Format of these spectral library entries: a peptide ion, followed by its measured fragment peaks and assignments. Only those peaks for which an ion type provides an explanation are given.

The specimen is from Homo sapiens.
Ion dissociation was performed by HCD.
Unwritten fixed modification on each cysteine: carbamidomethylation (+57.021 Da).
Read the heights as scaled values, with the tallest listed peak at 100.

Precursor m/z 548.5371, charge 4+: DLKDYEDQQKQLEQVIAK
pic 764.346 / 6.2 (b6+)
pic 635.303 / 10.9 (b5+)
pic 612.308 / 10.1 (y15+++)
pic 558.360 / 12.1 (y5+)
pic 541.336 / 12.3 (y5-NH3+)
pic 536.234 / 4.9 (int(KDYE))
pic 472.239 / 12.2 (b4+)
pic 454.229 / 6.1 (b4-H2O+)
pic 430.301 / 14.6 (y4+)
pic 331.233 / 21.8 (y3+)
pic 229.117 / 22.6 (b2+)
pic 218.149 / 39.7 (y2+)
pic 201.123 / 75.6 (a2+)
pic 200.139 / 12.2 (y2-H2O+)
pic 147.112 / 29.8 (y1+)
pic 136.075 / 22.6 (imm Y)
pic 130.086 / 14.5 (y1-NH3+)
pic 129.102 / 100.0 (y1-H2O+)
pic 102.055 / 28.9 (imm E)
pic 101.071 / 23.8 (imm Q)
Probability: 0.99

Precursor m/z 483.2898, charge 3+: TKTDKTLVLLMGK
pic 874.547 / 3.0 (y8+)
pic 788.452 / 2.7 (b7+)
pic 773.492 / 4.9 (y7+)
pic 660.411 / 7.4 (y6+)
pic 574.324 / 3.3 (b5+)
pic 561.342 / 14.2 (y5+)
pic 448.258 / 12.8 (y4+)
pic 446.223 / 4.1 (b4+)
pic 345.176 / 3.4 (int(KTD))
pic 335.174 / 22.4 (y3+)
pic 326.243 / 6.1 (int(LVL))
pic 230.149 / 9.6 (b2+)
pic 212.138 / 4.5 (b2-H2O+)
pic 204.134 / 22.9 (y2+)
pic 187.107 / 3.8 (y2-NH3+)
pic 186.123 / 6.7 (y2-H2O+)
pic 147.112 / 17.3 (y1+)
pic 130.086 / 12.0 (y1-NH3+)
pic 129.102 / 100.0 (y1-H2O+)
pic 104.053 / 2.6 (imm M)
Probability: 0.99